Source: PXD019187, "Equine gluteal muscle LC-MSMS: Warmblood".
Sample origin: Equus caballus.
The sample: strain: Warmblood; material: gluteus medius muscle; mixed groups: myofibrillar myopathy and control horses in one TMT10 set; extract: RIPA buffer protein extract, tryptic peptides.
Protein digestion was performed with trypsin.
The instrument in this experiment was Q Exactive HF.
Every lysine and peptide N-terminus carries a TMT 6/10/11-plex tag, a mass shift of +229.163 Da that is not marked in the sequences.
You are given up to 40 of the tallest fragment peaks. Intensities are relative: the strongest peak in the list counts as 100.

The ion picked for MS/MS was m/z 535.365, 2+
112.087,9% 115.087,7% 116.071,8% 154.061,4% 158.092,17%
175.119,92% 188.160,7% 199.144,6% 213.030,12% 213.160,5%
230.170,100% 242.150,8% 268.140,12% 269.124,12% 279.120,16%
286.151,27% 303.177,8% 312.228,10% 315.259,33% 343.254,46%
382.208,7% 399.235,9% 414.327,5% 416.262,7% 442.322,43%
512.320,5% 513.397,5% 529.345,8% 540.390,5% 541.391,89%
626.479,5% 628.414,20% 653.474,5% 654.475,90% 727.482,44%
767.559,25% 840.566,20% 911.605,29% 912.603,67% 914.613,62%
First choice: IVVLLQR - near certain
Formula: C47[13C]4H93N12[15N]O11
Intensity explained: 72%
From protein: Proteasome activator complex subunit 1 (PSME1, A0A9L0SQJ4)
Protein's organism: Equus caballus
Precursor neutral mass: 1068.715 Da
Assignments: 175.119 y1, 303.177 y2, 416.262 y3, 529.345 y4, 628.414 y5, 727.482 y6, 343.254 b1, 442.322 b2, 541.391 b3, 654.475 b4, 767.559 b5, 158.092 y1-NH3, 286.151 y2-NH3, 399.235 y3-NH3, 512.320 y4-NH3, 315.259 a1, 414.327 a2, 513.397 a3, 626.479 a4, 199.144 internal-VV, 213.160 internal-VL, 242.150 internal-LQ, 312.228 internal-VVL, 112.087 Imm-R-NH3, 230.170 intact tag